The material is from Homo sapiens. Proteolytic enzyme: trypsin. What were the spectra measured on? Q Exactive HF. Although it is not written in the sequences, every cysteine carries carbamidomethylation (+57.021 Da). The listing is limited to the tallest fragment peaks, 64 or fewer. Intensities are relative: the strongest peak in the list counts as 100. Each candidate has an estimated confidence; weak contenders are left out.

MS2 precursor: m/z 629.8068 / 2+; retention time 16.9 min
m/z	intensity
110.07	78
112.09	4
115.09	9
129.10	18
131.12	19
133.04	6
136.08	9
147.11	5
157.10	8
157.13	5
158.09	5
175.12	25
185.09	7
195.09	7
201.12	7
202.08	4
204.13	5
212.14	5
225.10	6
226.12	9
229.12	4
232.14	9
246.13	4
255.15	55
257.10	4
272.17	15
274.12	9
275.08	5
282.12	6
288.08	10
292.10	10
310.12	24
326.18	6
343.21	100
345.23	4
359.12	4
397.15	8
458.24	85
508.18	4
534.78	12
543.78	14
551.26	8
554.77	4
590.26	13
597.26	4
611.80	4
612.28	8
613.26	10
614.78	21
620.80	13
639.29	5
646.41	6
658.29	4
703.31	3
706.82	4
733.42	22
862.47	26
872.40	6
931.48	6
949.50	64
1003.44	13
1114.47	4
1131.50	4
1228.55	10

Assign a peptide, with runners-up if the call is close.
DGHSESSTLIGR
Confidence: 99%

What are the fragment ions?
110.07 [H immonium] | 112.09 [R-NH3 immonium] | 158.09 [y1-NH3+] | 175.12 [y1+] | 232.14 [y2+] | 282.12 [a3+] | 292.10 [b3-H2O+] | 310.12 [b3+] | 345.23 [y3+] | 397.15 [b4+] | 508.18 [b5-H2O+] | 534.78 [y10-H2O++] | 543.78 [y10++] | 620.80 [parent-H2O++] | 733.42 [y7+] | 862.47 [y8+] | 931.48 [y9-H2O+] | 949.50 [y9+]

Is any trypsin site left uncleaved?
There are none.